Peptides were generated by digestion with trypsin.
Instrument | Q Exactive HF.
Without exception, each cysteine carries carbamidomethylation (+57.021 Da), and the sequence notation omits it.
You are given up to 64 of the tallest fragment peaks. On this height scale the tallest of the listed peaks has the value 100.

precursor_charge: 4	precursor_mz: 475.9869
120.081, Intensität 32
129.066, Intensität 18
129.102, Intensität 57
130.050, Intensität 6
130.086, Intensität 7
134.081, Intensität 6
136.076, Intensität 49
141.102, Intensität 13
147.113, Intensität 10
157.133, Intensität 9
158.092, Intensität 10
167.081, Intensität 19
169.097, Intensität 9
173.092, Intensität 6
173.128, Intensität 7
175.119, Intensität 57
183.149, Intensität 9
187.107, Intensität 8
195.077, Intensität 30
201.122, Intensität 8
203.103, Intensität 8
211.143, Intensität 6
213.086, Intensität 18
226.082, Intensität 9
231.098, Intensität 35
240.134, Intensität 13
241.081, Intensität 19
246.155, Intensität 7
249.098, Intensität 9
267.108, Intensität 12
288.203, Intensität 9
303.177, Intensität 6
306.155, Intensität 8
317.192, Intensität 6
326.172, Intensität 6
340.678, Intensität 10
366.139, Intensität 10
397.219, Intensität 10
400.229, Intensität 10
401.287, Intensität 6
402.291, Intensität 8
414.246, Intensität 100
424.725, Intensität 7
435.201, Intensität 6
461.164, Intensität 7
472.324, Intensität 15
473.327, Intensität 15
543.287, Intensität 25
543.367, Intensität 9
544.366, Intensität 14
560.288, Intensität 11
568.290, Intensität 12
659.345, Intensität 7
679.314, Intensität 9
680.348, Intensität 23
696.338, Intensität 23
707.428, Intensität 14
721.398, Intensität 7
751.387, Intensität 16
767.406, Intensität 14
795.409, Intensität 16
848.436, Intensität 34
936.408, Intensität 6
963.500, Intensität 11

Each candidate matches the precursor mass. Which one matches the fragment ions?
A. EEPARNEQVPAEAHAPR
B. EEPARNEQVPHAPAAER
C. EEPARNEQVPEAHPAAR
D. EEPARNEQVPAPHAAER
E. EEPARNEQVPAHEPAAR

E. How many b and y ions match? 6 for A, 5 for B, 7 for C, 6 for D and 10 for E.

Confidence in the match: 99%
Ion assignments: 158.09 is y1-17 | 175.12 is y1 | 231.10 is a2 | 240.13 is int. PAA | 241.08 is b2-18 | 246.16 is y2 | 306.16 is int. PAH | 317.19 is y3 | 340.68 is y6(2+) | 397.22 is y4-17 | 414.25 is y4 | 424.73 is y8(2+) | 435.20 is int. PAHE | 543.29 is y5 | 679.31 is b6-18 | 680.35 is y6 | 696.34 is int. PARNEQ | 751.39 is y7 | 848.44 is y8 | 936.41 is b8-18